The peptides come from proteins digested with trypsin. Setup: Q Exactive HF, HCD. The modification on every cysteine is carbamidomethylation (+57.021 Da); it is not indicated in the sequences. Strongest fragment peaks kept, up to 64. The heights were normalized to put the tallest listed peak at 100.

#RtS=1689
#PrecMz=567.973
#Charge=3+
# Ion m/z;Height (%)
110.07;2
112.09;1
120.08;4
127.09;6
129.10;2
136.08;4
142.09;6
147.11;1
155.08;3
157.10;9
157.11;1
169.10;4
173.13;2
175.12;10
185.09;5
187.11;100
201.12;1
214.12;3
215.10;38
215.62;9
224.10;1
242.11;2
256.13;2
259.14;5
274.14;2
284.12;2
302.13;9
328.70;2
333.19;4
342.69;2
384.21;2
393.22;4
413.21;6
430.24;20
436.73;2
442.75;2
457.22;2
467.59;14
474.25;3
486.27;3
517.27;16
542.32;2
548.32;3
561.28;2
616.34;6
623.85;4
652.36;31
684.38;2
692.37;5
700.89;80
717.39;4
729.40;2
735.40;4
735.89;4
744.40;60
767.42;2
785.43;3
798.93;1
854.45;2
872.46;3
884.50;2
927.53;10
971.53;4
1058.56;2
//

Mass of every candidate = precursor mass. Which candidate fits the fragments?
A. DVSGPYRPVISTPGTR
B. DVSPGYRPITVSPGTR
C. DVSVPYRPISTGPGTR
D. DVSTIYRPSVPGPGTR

Which one? B, DVSPGYRPITVSPGTR.

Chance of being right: 0.99
Assignments: 112.09 imm R-NH3; 127.09 PG-CO internal; 136.08 imm Y; 155.08 PG internal; 157.10 SP-CO internal; 157.11 y1-H2O; 173.13 TV-CO internal; 175.12 y1; 185.09 SP internal; 187.11 a2; 201.12 TV internal; 215.10 b2; 215.62 y4^2; 224.10 SPG-H2O internal; 242.11 SPG internal; 256.13 PGT internal; 259.14 y5^2; 274.14 a3; 284.12 b3-H2O; 302.13 b3; 333.19 y3; 413.21 y4-NH3; 430.24 y4; 467.59 y13^3; 474.25 PGYR internal; 517.27 y5; 542.32 y10^2; 616.34 y6; 623.85 y11^2; 652.36 y12^2; 684.38 PGYRPI internal; 692.37 y13-NH3^2; 700.89 y13^2; 717.39 y7; 735.40 y14-H2O^2; 735.89 y14-NH3^2; 744.40 y14^2; 785.43 y15-NH3^2; 927.53 y9